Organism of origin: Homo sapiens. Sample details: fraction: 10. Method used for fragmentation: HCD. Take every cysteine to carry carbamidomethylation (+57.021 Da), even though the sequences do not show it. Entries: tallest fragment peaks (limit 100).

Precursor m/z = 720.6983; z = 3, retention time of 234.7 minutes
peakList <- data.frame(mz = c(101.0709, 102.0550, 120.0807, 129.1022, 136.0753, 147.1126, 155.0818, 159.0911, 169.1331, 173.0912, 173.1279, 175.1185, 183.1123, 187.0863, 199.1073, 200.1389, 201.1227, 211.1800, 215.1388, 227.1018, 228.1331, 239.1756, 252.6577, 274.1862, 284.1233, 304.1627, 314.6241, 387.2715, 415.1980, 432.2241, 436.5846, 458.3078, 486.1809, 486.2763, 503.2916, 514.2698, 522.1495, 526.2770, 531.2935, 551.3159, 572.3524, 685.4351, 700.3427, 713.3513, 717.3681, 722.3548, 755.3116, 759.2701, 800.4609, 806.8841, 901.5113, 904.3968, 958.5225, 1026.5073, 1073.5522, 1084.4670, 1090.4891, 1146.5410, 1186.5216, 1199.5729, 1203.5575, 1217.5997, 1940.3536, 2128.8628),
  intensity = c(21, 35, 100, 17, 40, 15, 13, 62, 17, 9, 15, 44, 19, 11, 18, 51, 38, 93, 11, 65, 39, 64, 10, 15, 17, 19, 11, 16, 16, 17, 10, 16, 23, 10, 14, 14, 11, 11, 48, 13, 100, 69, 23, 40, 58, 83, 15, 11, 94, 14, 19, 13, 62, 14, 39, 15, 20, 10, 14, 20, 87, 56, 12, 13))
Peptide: QVFGVWPEGSDGTDINALVR, confident
Mods: none
Molecular formula: C96H146N26O31
Theoretical neutral mass: 2159.0647 Da
Error: +3.9 ppm
Explained intensity: 65%
Source protein: Echinoderm microtubule-associated protein-like 4 (EML4, Q9HC35)
Protein positions: 778-797
Neutral mass: 2159.073 Da
Residues the ladder does not order: Q1-V2, F3-G4, P7-E8, G9-S10
Matched peaks: 120.0807 immonium F, 572.3524 y5, 800.4609 y7, 722.3548 y14²⁺, 685.4351 y6, 227.1018 PE internal, 958.5225 y9, 159.0911 immonium W, 717.3681 b6, 1217.5997 y12, 200.1389 a2, 531.2935 b5, 175.1185 y1, 713.3513 y14-H2O²⁺, 1073.5522 y10, 228.1331 b2, 102.0550 immonium E, 486.1809 PEGSD internal, 700.3427 b6-NH3, 101.0709 a1, 901.5113 y8, 304.1627 VFG internal, 199.1073 PE-CO internal, 432.2241 b4, 284.1233 PEG internal, 415.1980 b4-NH3, 387.2715 y3, 458.3078 y4, 274.1862 y2, 806.8841 y15-NH3²⁺, 514.2698 b5-NH3